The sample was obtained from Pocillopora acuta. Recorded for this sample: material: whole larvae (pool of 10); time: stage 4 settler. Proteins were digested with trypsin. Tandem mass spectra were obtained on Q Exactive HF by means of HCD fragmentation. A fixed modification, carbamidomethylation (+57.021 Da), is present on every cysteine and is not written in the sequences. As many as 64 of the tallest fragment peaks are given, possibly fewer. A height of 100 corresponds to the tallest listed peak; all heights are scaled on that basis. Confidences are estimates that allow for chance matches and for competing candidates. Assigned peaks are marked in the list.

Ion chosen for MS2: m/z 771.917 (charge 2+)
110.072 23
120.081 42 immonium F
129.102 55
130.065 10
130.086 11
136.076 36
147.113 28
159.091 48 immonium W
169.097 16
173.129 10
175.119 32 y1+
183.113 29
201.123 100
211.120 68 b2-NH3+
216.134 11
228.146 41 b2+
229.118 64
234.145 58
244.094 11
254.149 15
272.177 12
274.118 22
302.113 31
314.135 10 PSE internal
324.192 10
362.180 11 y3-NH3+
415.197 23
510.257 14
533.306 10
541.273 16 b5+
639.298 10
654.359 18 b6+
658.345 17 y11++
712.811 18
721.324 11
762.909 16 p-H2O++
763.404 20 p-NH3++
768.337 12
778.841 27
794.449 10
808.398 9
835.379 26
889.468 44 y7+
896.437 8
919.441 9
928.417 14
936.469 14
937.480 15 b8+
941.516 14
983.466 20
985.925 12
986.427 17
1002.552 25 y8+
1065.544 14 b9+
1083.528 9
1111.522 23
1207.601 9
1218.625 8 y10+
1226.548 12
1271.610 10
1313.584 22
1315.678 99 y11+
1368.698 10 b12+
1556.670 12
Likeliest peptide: ARPSELPWQVGFR, probability 99%
Formula: C71H107N21O18; Calculated mass: 1541.8103 Da; Intensity explained: 37%; Bond coverage: 7 of 12; Precursor neutral mass: 1541.819 Da; Termini: one end was not made by the enzyme